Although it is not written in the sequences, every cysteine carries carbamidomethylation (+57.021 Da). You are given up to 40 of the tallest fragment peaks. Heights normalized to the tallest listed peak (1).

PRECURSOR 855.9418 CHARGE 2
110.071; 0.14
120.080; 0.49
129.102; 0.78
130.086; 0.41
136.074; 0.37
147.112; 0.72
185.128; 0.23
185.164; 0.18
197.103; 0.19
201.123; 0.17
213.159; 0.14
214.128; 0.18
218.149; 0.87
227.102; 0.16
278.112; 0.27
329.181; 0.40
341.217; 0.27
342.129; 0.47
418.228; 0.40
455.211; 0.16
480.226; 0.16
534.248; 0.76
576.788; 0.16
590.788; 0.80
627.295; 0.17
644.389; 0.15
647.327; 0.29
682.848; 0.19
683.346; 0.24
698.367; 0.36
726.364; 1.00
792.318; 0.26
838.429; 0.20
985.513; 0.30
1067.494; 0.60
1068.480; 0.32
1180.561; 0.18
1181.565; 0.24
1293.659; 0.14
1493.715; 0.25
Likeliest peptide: GRHEFVPEDLLAEAK (confidence 99%)
PTMs: none
Theoretical neutral mass: 1709.8737 Da
Precursor error: -2.7 ppm
Share of listed intensity explained: 84%
Bond coverage: 10 of 14
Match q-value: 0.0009
Termini: one end was not made by the enzyme
Fragment ions: b6 (726.364), y2 (218.149), b10^2 (590.788), y1-18 (129.102), b9^2 (534.248), y1 (147.112), b9 (1067.494), F immonium (120.080), internal PED (342.129), y1-17 (130.086), y3-18 (329.181), y4 (418.228), a6 (698.367), y9 (985.513), b11^2 (647.327), b13 (1493.715), b10 iso1 (1181.565), b12^2 iso1 (683.346), internal LA (185.128), b12^2 (682.848), b2-17 (197.103), b10 (1180.561), b2 (214.128), b5 (627.295), y2-17 (201.123), internal PE (227.102), internal PEDL (455.211), b4 (480.226), y6 (644.389), H immonium (110.071), b11 (1293.659)

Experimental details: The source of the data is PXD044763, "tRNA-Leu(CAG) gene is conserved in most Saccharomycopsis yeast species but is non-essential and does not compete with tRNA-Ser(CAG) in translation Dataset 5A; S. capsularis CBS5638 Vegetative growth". The sample analysed here came from Saccharomycopsis capsularis. The sample: strain: CBS5638; material: cells; time: 3 days (vegetative growth); medium: YPD agar. The peptides come from proteins digested with trypsin. Mass spectrometer Q Exactive, fragmentation HCD.